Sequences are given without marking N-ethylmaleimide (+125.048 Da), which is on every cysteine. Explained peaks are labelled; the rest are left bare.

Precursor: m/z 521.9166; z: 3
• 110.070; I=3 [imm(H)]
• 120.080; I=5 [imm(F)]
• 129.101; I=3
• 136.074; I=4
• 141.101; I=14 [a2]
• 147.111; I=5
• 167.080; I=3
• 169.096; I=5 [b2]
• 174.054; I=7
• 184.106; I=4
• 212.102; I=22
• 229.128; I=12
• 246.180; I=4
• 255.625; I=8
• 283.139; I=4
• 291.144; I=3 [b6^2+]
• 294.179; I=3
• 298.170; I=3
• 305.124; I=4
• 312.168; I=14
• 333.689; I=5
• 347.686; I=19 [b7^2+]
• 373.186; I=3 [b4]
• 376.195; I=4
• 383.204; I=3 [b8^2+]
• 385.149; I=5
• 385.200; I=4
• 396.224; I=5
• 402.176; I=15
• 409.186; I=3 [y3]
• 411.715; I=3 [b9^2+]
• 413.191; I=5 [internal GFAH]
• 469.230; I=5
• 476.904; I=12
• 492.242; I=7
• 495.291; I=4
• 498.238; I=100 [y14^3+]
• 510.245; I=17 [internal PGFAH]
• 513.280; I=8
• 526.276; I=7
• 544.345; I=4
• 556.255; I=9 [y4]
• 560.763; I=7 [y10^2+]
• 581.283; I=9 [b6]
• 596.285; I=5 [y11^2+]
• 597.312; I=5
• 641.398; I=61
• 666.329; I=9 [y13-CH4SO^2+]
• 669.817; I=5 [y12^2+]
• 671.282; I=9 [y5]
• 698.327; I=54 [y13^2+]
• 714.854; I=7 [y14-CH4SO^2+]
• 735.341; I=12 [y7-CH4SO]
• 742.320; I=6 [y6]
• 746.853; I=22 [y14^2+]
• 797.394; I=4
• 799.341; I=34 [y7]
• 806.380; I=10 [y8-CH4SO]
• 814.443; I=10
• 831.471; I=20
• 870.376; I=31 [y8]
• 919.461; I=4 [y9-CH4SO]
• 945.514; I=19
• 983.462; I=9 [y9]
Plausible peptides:
1. APGFAHLAGADFM(ox)SR 99%
Molecular formula: C69H102N20O20S | Error: -1.3 ppm | Explained intensity: 58% | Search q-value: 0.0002 | Order taken from the database: M13-R15

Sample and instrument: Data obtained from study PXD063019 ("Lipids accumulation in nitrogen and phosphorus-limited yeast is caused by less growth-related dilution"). Organisms in this study: Yarrowia lipolytica and Rhodotorula toruloides. The sample: strain: IFO0880; material: cells; method: label-free data-dependent acquisition, Orbitrap Fusion Lumos. The protease used was trypsin. The fragments were produced by HCD.